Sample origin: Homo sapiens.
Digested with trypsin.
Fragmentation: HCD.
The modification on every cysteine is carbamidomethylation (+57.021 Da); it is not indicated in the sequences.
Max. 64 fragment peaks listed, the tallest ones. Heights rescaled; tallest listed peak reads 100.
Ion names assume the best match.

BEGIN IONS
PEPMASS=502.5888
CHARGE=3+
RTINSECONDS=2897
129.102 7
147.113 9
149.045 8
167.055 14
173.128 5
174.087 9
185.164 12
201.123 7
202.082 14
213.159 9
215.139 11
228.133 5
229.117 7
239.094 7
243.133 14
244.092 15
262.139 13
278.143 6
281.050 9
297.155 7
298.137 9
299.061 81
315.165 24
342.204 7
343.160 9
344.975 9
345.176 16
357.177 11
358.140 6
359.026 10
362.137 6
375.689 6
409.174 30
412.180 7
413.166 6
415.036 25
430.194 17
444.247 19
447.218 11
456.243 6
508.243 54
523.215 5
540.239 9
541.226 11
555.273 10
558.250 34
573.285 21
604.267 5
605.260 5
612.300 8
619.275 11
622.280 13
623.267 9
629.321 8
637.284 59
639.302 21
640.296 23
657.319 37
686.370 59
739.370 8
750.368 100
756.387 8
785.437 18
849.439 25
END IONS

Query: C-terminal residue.
K = lysine.

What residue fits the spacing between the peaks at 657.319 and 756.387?
The difference is 99.068, which corresponds to valine (V), residue mass 99.068.

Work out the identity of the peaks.
ion	m/z
y1	147.113
y2	262.139
y3	409.174
y4	508.243
y5	637.284
y6	750.368
y6^2	375.689
y7	849.439
b2	202.082
b3	315.165
b4	430.194
b5	558.250
b6	657.319
b7	756.387
y1-H2O	129.102
y3-CH4SO	345.176
y4-CH4SO	444.247
y5-CH4SO	573.285
y5-H2O	619.275
y6-CH4SO	686.370
y7-CH4SO	785.437
b3-H2O	297.155
b3-NH3	298.137
b4-H2O	412.180
b4-NH3	413.166
b5-H2O	540.239
b5-NH3	541.226
b6-H2O	639.302
b6-NH3	640.296
a2	174.087
a6	629.321
int SL-CO	173.128
int VL-CO	185.164
int SL	201.123
int VL	213.159
int LE-CO	215.139
int QV	228.133
int LD	229.117
int LE	243.133
int DQ	244.092
int VLE	342.204
int DQV	343.160
int LDQ	357.177
int VM(+15.99)D	362.137
int LDQV	456.243

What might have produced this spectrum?
NSLDQVVLEVM(+15.99)DK (0.99)